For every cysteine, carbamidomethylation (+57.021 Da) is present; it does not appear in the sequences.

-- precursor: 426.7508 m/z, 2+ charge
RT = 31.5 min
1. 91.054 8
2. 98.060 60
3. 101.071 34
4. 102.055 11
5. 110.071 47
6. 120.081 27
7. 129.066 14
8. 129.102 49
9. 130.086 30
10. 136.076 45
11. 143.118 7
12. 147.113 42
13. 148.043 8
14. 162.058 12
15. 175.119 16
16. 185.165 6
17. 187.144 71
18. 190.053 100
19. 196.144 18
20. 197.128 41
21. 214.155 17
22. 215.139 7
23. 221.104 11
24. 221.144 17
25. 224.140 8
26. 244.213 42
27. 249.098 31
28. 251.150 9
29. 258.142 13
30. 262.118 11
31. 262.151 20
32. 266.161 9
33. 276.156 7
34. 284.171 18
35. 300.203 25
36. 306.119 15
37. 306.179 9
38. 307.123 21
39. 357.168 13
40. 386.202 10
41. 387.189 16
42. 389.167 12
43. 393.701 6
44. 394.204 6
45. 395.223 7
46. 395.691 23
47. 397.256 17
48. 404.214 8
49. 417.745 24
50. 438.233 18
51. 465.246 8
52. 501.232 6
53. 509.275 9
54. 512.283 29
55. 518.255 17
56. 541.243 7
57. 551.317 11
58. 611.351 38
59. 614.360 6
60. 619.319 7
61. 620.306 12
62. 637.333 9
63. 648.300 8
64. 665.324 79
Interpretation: QIVDLHK (confidence 99%)
Theoretical neutral mass: 851.4865 Da; Matched intensity: 30%; Observed mass: 851.487 Da; Order not shown by the fragments: Q1-I2
Assignments: {"y1-H2O": 129.102, "imm. H": 110.071, "y1": 147.113, "y5": 611.351, "a1": 101.071, "y1-NH3": 130.086, "y4": 512.283, "precursor-H2O(2+)": 417.745, "y2": 284.171, "b4-H2O": 438.233, "y3": 397.256, "a2": 214.155, "b5-H2O": 551.317, "y5(2+)": 306.179, "y2-H2O": 266.161, "b2-H2O": 224.140, "internal-VDLH": 465.246}

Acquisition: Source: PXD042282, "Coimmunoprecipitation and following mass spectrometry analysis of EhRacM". organism=Entamoeba histolytica HM-1:IMSS. Sample details: strain: HM-1:IMSS; material: trophozoites; genotype: HA-EhRacM overexpression; treatment: DSP crosslinking; medium: BIS medium; extract: anti-HA co-immunoprecipitation eluate. The peptides come from proteins digested with trypsin. Data acquired on Orbitrap Fusion Lumos.